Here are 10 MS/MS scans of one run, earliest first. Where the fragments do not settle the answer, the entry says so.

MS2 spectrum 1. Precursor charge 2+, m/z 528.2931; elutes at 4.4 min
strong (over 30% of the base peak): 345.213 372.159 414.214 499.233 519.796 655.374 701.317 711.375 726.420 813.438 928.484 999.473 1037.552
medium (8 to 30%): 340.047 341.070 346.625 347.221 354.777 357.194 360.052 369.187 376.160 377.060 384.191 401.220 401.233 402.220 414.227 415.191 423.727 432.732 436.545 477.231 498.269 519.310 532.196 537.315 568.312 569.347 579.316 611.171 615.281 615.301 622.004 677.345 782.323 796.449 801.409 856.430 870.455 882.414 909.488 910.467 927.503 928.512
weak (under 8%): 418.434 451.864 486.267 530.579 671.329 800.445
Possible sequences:
1. KNSAPVNPTK (prob. 90%)
Assignments: 345.21 = y3, 384.19 = b4-17, 401.22 = b4, 498.27 = b5, 579.32 = b6-18, 655.37 = y6, 711.38 = b7, 726.42 = y7, 813.44 = y8, 909.49 = b9, 910.47 = y9-17, 927.50 = y9, 928.51 = y9+i

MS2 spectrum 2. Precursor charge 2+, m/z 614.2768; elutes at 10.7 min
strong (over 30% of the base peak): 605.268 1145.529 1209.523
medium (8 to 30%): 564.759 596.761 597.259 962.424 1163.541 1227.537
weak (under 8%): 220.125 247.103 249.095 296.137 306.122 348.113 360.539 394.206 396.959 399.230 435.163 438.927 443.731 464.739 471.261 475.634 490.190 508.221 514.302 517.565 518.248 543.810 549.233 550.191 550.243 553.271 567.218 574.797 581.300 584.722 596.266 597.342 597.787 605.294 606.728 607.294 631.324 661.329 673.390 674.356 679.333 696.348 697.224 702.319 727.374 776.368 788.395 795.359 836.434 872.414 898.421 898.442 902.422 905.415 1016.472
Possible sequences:
1. QHGEDM[+15.9949]PEIR (prob. 99%)
Assignments: 249.10 = b2-17, 306.12 = b3-17, 399.23 = y3-18, 435.16 = b4-17, 514.30 = y4, 518.25 = y9-64(2+), 550.19 = b5-17, 550.24 = y9(2+), 567.22 = b5, 597.34 = y5-64, 605.27 = p-18(2+), 661.33 = y5, 697.22 = b6-17, 776.37 = y6, 905.42 = y7, 962.42 = y8

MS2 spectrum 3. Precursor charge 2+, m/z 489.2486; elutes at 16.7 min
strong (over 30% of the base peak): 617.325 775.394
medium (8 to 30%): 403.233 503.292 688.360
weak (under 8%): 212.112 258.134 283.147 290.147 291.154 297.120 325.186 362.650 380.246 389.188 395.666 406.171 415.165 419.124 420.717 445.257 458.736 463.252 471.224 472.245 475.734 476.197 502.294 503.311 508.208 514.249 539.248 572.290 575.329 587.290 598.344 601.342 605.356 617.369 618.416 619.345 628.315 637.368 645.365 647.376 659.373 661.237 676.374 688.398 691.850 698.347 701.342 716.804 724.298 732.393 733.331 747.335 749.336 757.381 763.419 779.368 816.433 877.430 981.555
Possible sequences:
1. TTSADVLDR (prob. 99%)
Assignments: 290.15 = y2, 403.23 = y3, 476.20 = b5, 502.29 = y4, 617.33 = y5, 688.36 = b7, 757.38 = y7-18, 775.39 = y7

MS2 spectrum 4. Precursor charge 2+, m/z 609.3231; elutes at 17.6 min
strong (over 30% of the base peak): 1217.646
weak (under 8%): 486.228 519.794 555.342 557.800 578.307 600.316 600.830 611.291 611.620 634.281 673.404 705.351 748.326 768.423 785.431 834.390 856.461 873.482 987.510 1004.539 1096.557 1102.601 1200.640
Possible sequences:
1. NVMAETAGIRR (prob. 90%)
Assignments: 555.34 = y5-17, 600.32 = p-18(2+), 673.40 = y6, 785.43 = y7-17, 856.46 = y8-17, 873.48 = y8, 987.51 = y9-17, 1004.54 = y9, 1217.65 = p

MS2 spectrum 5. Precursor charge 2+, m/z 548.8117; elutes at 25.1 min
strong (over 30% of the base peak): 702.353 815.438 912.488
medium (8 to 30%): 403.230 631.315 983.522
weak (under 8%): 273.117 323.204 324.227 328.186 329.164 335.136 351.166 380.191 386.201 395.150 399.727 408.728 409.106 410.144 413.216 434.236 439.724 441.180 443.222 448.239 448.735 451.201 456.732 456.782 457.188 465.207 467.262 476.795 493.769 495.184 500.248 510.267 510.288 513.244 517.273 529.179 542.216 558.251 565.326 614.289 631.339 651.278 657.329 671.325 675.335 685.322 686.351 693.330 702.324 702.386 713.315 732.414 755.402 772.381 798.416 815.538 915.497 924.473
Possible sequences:
1. LAPIANNLDR (prob. 99%)
Assignments: 273.12 = y2-17, 386.20 = y3-17, 403.23 = y3, 413.22 = internal IANN, 448.24 = y8-17(2+), 500.25 = y4-17, 510.27 = internal PIANN, 517.27 = y4, 614.29 = y5-17, 631.32 = y5, 685.32 = y6-17, 702.35 = y6, 798.42 = y7-17, 815.44 = y7, 912.49 = y8, 983.52 = y9

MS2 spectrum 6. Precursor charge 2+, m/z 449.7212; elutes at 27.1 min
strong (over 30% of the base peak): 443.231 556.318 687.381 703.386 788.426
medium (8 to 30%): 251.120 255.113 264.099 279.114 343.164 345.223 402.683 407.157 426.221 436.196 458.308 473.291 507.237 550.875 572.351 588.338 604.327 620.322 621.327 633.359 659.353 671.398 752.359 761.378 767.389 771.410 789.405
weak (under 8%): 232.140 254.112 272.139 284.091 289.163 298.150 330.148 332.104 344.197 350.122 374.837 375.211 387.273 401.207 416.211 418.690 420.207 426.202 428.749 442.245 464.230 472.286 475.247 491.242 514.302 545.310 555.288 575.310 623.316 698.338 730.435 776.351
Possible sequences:
1. MFIAM[+15.9949]NR (prob. 90%)
Assignments: 251.12 = a2, 272.14 = y2-17, 279.11 = b2, 289.16 = y2, 436.20 = y3, 507.24 = y4, 556.32 = y5-64, 620.32 = y5, 703.39 = y6-64, 767.39 = y6

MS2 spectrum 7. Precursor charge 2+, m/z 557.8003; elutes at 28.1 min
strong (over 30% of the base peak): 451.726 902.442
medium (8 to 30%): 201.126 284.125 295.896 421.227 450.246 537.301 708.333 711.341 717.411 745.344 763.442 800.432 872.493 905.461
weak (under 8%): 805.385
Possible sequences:
1. IVPPADEFAR (prob. 90%)
Assignments: 284.13 = internal PAD, 451.73 = y8(2+), 708.33 = y6, 805.39 = y7, 902.44 = y8

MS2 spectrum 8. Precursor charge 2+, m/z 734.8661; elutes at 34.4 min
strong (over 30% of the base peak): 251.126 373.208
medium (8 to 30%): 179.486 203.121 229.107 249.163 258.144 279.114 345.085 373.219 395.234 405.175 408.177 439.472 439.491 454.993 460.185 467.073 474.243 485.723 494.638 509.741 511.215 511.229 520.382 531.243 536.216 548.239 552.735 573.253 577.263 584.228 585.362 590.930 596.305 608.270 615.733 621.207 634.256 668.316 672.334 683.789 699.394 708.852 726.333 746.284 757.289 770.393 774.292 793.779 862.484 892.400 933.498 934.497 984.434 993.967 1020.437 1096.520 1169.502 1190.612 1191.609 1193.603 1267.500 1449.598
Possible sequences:
1. FMAGEAYNVIPEK (prob. 99%)
Assignments: 251.13 = a2, 258.14 = y2-18, 279.11 = b2, 373.21 = y3, 536.22 = b5, 585.36 = y5, 699.39 = y6, 862.48 = y7, 933.50 = y8, 1096.52 = b10, 1190.61 = y11, 1191.61 = y11+i

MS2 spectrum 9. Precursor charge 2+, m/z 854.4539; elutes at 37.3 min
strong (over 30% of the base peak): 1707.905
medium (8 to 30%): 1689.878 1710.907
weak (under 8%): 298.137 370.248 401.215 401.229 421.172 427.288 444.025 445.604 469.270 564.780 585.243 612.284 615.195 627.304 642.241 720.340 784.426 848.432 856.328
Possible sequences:
1. NGLLAIDLDRPEPER (prob. 60%)
2. other (prob. 40%)
Assignments: 401.22 = y3, 469.27 = b5, 627.30 = y5, 1707.91 = p

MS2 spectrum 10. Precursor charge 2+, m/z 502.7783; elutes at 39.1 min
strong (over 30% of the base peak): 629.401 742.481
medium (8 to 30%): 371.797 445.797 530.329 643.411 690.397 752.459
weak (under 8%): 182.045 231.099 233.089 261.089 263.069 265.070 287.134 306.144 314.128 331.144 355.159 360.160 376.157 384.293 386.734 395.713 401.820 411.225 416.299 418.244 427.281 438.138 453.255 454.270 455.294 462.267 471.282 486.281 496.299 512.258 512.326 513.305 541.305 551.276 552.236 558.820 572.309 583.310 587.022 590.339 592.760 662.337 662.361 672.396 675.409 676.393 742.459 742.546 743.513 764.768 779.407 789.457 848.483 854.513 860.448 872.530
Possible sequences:
1. DM[+15.9949]LVELLR (prob. 90%)
Assignments: 263.07 = b2, 376.16 = b3, 411.23 = b4-64, 512.33 = y4-18, 513.31 = y4-17, 530.33 = y4, 629.40 = y5, 742.48 = y6

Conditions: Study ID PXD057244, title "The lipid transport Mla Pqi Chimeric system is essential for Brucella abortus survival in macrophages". The sample analysed here came from Brucella abortus. Sample details: material: cell lysate; extract: Strep-tag affinity pull-down of MpcA (MagStrep XT beads). Digestion of the proteins employed trypsin. Data acquired on timsTOF Pro.